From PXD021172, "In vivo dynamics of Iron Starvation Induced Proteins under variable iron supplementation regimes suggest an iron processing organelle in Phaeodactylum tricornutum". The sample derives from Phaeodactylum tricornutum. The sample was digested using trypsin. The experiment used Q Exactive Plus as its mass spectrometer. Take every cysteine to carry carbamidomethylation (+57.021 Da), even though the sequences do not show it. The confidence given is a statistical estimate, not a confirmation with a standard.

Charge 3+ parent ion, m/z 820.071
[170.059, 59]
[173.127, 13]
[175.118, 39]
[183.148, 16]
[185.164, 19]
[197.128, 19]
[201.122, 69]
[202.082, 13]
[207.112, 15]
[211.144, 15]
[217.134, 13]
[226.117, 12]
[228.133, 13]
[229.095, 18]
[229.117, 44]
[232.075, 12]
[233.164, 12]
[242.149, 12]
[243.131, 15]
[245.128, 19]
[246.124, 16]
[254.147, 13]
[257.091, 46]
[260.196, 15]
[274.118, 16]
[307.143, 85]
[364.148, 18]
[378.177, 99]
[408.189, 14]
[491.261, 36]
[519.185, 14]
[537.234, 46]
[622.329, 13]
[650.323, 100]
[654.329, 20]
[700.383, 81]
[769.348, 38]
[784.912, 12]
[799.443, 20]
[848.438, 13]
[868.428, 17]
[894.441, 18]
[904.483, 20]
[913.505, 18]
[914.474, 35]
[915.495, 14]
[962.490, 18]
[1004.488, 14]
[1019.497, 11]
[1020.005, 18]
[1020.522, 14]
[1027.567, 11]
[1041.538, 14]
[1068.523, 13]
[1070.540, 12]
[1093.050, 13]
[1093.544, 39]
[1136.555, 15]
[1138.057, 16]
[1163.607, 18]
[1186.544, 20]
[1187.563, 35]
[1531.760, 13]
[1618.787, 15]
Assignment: WSFDDIEIRDISLVDYIACK, probability 99%
PTMs: only the fixed ones; Elemental formula: C111H168N26O35S; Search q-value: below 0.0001; Order not fixed by the main ion series: I6-I11, S12-L13, C19-K20
Peak annotations:
a2: 246.124
b2: 274.118
y2: 307.143
y3: 378.177
y4: 491.261
y5: 654.329
y6: 769.348
y7: 868.428
b15-17^2: 894.441
y15^2: 904.483
y17^2: 1019.497
y17^2+i: 1020.005
y9: 1068.523
y18^2: 1093.050
y19^2: 1136.555
y10-18: 1163.607